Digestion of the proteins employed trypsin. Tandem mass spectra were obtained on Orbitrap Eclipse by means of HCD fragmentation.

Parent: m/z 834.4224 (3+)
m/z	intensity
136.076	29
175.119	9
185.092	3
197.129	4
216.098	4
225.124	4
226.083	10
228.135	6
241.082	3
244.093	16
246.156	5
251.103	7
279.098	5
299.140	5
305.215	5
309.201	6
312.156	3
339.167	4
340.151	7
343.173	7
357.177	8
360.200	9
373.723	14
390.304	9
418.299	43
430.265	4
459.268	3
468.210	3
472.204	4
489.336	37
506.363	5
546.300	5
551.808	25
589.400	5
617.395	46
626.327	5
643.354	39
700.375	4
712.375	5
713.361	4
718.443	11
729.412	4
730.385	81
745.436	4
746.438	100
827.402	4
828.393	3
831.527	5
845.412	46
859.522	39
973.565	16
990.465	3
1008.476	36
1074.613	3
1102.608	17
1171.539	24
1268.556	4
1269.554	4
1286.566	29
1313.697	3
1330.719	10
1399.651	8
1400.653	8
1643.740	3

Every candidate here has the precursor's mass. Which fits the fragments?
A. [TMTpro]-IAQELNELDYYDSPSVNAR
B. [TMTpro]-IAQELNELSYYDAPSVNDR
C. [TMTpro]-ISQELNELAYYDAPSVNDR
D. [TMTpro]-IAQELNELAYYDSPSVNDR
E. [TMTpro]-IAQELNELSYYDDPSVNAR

Option: A; peptide: [TMTpro]-IAQELNELDYYDSPSVNAR.

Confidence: 0.99
Explained peaks: y1 175.12 | y2 246.16 | y3 360.20 | y4 459.27 | y5 546.30 | y6 643.35 | y7 730.39 | y8 845.41 | y9 1008.48 | y10 1171.54 | y11 1286.57 | y12 1399.65 | b1 418.30 | b2 489.34 | b3 617.40 | b4 746.44 | b5 859.52 | b6 973.57 | b7 1102.61 | b9 1330.72 | y3-NH3 343.17 | y6-NH3 626.33 | y7-H2O 712.38 | y7-NH3 713.36 | y8-H2O 827.40 | y8-NH3 828.39 | y9-H2O 990.47 | y11-H2O 1268.56 | b4-NH3 729.41 | b9-NH3 1313.70 | a1 390.30 | a3 589.40 | a4 718.44 | a5 831.53 | a7 1074.61 | SP internal 185.09 | NE-CO internal 216.10 | NE-H2O internal 226.08 | LN internal 228.14 | NE internal 244.09 | DY-CO internal 251.10 | DY internal 279.10 | ELN-H2O internal 339.17 | ELN internal 357.18 | NELD internal 472.20 | Imm-Y 136.08 | whole tag 305.22 | y11-H2O 13C 1269.55 | y12 13C 1400.65